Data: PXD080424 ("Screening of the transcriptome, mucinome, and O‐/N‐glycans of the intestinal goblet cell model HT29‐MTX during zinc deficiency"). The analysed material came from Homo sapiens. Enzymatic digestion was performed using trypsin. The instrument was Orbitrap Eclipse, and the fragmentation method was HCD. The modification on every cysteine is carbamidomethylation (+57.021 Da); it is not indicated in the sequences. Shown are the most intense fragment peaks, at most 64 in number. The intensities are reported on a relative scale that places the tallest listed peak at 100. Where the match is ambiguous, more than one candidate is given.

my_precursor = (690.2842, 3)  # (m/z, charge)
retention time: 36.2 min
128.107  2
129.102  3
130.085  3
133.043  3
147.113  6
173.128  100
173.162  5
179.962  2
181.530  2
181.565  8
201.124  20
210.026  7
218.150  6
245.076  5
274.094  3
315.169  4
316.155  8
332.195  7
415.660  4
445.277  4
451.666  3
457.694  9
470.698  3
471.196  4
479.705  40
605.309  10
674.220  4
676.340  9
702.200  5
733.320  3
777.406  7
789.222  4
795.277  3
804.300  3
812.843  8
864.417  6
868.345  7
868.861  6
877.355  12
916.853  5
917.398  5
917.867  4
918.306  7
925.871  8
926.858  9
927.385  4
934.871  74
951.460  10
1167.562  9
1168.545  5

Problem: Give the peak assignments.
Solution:
173.128	a(2)
934.871	y(16)++
201.124	b(2)
877.355	y(15)++
951.460	y(9)
605.309	y(5)
676.340	y(6)
812.843	y(14)++
925.871	y(16)-H2O++
316.155	b(3)
332.195	y(3)
777.406	y(7)
868.345	y(15)-H2O++
218.150	y(2)
147.113	y(1)
864.417	y(8)
245.076	int. DE
445.277	y(4)
315.169	y(3)-NH3
133.043	C(cam) immonium
129.102	y(1)-H2O
804.300	y(14)-NH3++
451.666	b(7)++
130.085	y(1)-NH3

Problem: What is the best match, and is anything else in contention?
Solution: SLDECCHSESSTACLNAK
How sure: near certain, 99%
Also possible: nothing close

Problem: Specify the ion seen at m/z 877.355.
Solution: mz=877.355; ion=y(15)++; description=the last 15 residues (ECCHSESSTACLNAK), charge 2+

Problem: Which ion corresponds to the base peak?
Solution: m/z 173.128 is due to a(2), that is, the first 2 residues (SL), charge 1+, minus CO.